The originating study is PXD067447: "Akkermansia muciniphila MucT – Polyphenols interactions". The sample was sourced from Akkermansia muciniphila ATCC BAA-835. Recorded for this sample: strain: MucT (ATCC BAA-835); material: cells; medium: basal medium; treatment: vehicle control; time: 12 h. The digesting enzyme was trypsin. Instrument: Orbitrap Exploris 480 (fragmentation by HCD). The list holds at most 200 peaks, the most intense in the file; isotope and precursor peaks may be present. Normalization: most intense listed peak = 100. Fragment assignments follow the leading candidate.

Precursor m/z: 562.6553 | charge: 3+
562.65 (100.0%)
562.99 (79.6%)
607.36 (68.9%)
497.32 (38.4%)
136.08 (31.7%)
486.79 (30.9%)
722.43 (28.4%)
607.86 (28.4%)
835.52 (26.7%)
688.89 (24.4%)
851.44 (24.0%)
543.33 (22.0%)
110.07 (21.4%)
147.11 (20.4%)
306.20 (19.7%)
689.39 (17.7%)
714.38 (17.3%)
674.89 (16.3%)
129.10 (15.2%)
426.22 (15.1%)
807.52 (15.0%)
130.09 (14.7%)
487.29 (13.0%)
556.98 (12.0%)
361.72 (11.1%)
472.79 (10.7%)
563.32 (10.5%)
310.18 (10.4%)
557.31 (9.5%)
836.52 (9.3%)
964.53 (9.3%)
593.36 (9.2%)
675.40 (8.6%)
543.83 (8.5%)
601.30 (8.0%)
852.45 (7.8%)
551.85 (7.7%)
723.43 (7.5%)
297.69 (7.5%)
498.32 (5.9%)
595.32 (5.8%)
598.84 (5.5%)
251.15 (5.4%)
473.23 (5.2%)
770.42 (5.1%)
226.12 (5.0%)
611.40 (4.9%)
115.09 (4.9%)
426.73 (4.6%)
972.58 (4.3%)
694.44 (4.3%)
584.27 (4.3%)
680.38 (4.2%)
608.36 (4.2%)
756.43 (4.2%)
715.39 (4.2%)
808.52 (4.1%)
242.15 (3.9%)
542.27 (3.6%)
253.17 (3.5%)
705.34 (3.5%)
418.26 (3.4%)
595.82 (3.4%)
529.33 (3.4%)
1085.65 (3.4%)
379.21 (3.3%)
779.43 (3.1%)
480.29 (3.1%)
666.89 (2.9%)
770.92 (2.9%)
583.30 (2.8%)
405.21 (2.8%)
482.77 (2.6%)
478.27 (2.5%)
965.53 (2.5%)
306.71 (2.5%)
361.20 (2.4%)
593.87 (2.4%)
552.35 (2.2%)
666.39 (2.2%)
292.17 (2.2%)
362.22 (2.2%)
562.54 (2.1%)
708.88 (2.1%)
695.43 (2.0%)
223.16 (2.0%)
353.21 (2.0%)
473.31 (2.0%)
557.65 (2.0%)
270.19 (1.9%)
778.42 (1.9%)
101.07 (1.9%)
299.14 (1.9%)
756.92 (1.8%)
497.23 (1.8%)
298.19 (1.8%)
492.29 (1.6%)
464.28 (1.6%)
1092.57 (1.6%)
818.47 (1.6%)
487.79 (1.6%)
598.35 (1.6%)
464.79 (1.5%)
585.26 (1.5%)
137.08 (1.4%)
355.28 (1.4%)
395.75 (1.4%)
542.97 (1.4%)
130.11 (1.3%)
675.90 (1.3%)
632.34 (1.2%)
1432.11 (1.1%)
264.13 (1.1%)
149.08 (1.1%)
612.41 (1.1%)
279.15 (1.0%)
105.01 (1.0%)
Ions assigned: 147.11 = y_1 +K, 310.18 = y_2 +Y, 601.30 = y_4 +QY, 714.38 = y_5 +L, 851.44 = y_6 +H, 426.22 = y_6++, 964.53 = y_7 +I, 482.77 = y_7++, 1092.57 = y_8 +Q, 595.32 = y_9++ +P, 708.88 = y_11++ +LN, 270.19 = b_2 +LR, 497.32 = b_4 +LN, 297.69 = b_5++ +P, 722.43 = b_6 +Q, 361.72 = b_6++, 835.52 = b_7 +I, 418.26 = b_7++, 972.58 = b_8 +H, 486.79 = b_8++, 1085.65 = b_9 +L, 543.33 = b_9++, 607.36 = b_10++ +Q, 688.89 = b_11++ +Y, 770.42 = b_12++ +Y, 129.10 = y_1-H2O, 130.09 = y_1-NH3, 292.17 = y_2-H2O, 584.27 = y_4-NH3, 778.42 = y_12-NH3++, 253.17 = b_2-NH3, 480.29 = b_4-NH3, 353.21 = b_6-NH3++, 478.27 = b_8-NH3++, 598.35 = b_10-H2O++, 598.84 = b_10-NH3++, 680.38 = b_11-NH3++, 355.28 = a_3, 694.44 = a_6, 807.52 = a_7, 556.98 = prec-NH3+++, 562.65 = prec+++, 223.16 = int(IH-CO), 226.12 = int(PQ), 242.15 = int(QI), 251.15 = int(IH), 379.21 = int(QIH), 405.21 = int(LQY), 492.29 = int(QIHL), 542.27 = int(HLQY), 101.07 = immonium Q, 110.07 = immonium H, 136.08 = immonium Y, 130.11 = y_1-H2O isotope, 137.08 = immonium Y isotope, 298.19 = b_5++ isotope, 362.22 = b_6++ isotope, 426.73 = y_6++ isotope, 487.29 = b_8++ isotope, 498.32 = b_4 isotope, 543.83 = b_9++ isotope, 557.31 = prec-NH3+++ isotope, 557.65 = prec-NH3+++ 2nd isotope, 562.99 = prec+++ isotope, 563.32 = prec+++ 2nd isotope, 595.82 = y_9++ isotope, 607.86 = b_10++ isotope, 608.36 = b_10++ 2nd isotope, 689.39 = b_11++ isotope, 695.43 = a_6 isotope, 715.39 = y_5 isotope, 723.43 = b_6 isotope, 770.92 = b_12++ isotope, 808.52 = a_7 isotope, 836.52 = b_7 isotope, 852.45 = y_6 isotope, 965.53 = y_7 isotope
Plausible peptides:
  LRLNPQIHLQYYK, secure
Modifications: none; Elemental formula: C79H124N22O19; Precursor error: +1.6 ppm; Intensity explained: 86%; Backbone bonds with an ion: 10 of 12; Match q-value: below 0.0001; Protein's organism: Akkermansia muciniphila; Order not shown by the fragments: L1-R2, L3-N4